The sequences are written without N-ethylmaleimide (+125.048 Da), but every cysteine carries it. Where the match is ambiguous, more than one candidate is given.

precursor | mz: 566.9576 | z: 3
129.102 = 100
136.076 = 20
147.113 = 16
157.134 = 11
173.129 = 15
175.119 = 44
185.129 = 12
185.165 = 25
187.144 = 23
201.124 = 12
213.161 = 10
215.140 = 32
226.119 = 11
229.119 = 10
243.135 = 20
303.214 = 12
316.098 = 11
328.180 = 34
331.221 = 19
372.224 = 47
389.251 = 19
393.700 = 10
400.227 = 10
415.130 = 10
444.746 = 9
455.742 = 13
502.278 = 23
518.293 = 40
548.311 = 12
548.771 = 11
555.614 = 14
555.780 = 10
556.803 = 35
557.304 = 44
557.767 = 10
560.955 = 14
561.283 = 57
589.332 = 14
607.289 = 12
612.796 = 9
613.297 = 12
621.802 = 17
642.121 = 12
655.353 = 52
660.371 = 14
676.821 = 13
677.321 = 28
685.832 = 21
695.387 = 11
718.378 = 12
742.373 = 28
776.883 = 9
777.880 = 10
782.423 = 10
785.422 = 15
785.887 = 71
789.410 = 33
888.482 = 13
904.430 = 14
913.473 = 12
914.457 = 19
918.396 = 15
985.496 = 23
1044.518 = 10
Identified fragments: 175.12 = y1 +R, 389.25 = y3 +TL, 518.29 = y4 +E, 655.35 = y5 +H, 328.18 = y5(2+), 393.70 = y6(2+) +M, 914.46 = y7 +Q, 985.50 = y8 +A, 621.80 = y10(2+) +EQ, 685.83 = y11(2+) +Q, 742.37 = y12(2+) +I, 785.89 = y13(2+) +S, 785.42 = b7, 913.47 = b8 +Q, 1044.52 = b9 +M, 372.22 = y3-NH3, 548.77 = y9-NH3(2+), 612.80 = y10-H2O(2+), 613.30 = y10-NH3(2+), 676.82 = y11-H2O(2+), 677.32 = y11-NH3(2+), 776.88 = y13-H2O(2+), 560.96 = prec-H2O(3+), 561.28 = prec-NH3(3+), 173.13 = internal SI-CO, 187.14 = internal TL-CO, 201.12 = internal SI, 215.14 = internal TL
Putative peptide: KSIQEQAQMHETLR [99%]
Mods: none | Elemental formula: C70H119N23O24S | Monoisotopic mass: 1697.8519 Da | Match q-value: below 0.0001 | Protein's organism: Drosophila melanogaster | Neutral mass: 1697.851 Da

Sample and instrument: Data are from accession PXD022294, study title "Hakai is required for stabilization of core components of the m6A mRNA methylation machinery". The biological material was derived from Drosophila melanogaster. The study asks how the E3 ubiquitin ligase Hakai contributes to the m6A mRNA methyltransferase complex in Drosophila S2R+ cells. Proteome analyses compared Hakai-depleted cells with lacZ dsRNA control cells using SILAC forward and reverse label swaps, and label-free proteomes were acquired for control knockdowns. The sample: strain: S2R+; material: cells; genotype: control knockdown (lacZ dsRNA). Digestion: trypsin. Acquisition details: instrument Q Exactive Plus, fragmentation HCD.